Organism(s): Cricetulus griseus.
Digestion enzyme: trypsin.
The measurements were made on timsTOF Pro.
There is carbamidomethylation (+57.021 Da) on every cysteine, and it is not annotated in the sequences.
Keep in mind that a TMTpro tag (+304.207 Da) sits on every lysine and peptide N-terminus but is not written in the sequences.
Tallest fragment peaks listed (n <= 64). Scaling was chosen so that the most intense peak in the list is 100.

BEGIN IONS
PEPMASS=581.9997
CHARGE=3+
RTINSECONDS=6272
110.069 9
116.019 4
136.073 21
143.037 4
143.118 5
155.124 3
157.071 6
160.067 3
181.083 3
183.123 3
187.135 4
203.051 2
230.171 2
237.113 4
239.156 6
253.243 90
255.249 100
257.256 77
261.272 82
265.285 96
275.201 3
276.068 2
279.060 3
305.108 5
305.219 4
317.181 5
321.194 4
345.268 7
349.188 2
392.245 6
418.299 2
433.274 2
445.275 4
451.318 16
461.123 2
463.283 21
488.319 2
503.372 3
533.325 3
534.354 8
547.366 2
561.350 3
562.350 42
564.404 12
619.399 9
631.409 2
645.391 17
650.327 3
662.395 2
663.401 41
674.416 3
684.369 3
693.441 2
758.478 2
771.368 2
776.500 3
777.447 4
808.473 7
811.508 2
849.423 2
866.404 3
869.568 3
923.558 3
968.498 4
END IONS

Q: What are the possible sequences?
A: {"SAVTLCDELK": "high"}

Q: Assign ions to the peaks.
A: b3 at 562.350, b4 at 663.401, b2 at 463.283, b4-H2O at 645.391, y1 at 451.318, y2 at 564.404, a3 at 534.354, y4 at 808.473, b1 at 392.245, y5 at 968.498, b2-H2O at 445.275, b5-H2O at 758.478, y3 at 693.441

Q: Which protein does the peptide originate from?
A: Leucine--tRNA ligase, cytoplasmic (Lars1, A0A9J7JD54), residues 443 to 452 (other genes whose proteins hold it: 2).